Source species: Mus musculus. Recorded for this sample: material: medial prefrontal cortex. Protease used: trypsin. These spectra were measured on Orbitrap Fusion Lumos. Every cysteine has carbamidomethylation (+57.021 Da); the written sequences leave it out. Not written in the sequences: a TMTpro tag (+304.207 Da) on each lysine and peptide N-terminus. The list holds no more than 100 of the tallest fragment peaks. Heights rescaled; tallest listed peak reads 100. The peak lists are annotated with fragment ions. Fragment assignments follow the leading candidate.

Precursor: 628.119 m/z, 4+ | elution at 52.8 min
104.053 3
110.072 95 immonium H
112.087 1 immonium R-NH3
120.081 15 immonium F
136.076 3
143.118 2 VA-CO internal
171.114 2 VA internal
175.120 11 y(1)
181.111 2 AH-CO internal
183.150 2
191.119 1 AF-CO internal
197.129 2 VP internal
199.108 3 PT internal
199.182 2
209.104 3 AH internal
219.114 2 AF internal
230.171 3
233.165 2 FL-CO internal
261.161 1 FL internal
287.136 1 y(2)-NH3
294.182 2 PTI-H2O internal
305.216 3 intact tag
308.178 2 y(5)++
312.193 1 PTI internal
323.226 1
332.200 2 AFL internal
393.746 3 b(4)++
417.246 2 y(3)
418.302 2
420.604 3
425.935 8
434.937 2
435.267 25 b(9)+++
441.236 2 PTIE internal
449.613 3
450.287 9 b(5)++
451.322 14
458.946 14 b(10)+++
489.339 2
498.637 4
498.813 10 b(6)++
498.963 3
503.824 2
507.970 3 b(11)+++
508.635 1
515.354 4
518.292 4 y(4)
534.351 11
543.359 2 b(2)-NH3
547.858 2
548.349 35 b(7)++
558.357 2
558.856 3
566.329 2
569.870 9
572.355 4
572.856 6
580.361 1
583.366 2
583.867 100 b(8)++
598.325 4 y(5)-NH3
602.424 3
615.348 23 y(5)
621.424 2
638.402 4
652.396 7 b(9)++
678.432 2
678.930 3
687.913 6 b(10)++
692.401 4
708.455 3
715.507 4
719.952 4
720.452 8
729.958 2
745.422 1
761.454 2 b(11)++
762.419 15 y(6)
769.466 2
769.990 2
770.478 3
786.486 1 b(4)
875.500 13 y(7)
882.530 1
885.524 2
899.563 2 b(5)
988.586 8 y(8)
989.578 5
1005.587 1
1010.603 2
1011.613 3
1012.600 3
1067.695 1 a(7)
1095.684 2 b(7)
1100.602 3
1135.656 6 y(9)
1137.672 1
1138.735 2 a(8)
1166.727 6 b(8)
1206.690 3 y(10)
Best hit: RVPELPVAHAFLLFPTIER
Probability: 0.90
PTMs: only the fixed ones
Chemical formula: C113[13C]7H190N28[15N]2O28
Theoretical neutral mass: 2508.4541 Da
Protein: Lipid droplet-associated hydrolase (Ldah, A0AAR0Q0P9)
Protein positions: 152-170
Protein's organism: Mus musculus
Observed mass: 2508.447 Da
Order not shown by the fragments: R1-E4, I17-E18